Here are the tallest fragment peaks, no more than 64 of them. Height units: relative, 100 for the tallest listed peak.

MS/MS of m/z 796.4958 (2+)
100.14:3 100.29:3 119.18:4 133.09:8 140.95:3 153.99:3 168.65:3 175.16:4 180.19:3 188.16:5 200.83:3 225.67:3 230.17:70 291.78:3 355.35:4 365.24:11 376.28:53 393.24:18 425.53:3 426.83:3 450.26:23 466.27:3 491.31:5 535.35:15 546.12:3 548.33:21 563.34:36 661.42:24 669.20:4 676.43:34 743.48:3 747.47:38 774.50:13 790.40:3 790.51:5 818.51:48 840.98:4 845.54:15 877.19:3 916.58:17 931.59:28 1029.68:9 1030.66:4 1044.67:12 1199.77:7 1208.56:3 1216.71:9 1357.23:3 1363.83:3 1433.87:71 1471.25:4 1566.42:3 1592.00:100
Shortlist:
1. (tmt)-YGLLAAILGDK(tmt)	almost certain, 99%
Chemical formula: C69[13C]8H128N14[15N]2O19; Intensity explained: 77%; Protein: NADH dehydrogenase [ubiquinone] 1 alpha subcomplex subunit 10, mitochondrial (Ndufa10, Q99LC3); Location: 38-48; Precursor neutral mass: 1590.977 Da
Annotated peaks: y1 376.28 | y2 491.31 | y3 548.33 | y4 661.42 | y5 774.50 | y6 845.54 | y7 916.58 | y10 1199.77 | b1 393.24 | b2 450.26 | b3 563.34 | b4 676.43 | b5 747.47 | b6 818.51 | b7 931.59 | b8 1044.67 | b10 1216.71 | a1 365.24 | a3 535.35 | a6 790.51 | precursor 1592.00 | intact tag 230.17

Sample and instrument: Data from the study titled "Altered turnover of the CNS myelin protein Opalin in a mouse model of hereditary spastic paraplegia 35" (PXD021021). The sample originates from Mus musculus. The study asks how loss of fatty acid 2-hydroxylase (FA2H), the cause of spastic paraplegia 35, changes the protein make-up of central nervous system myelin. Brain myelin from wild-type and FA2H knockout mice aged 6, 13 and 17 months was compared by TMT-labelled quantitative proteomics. Experimental condition: material: brain myelin; mixed conditions: wild type and FA2H knockout at 6, 13 and 17 months. The digest was prepared with trypsin. The mass spectrometer used for acquisition was LTQ Orbitrap Velos. Processing: isotope clusters collapsed and converted to charge 1; other peaks left as measured.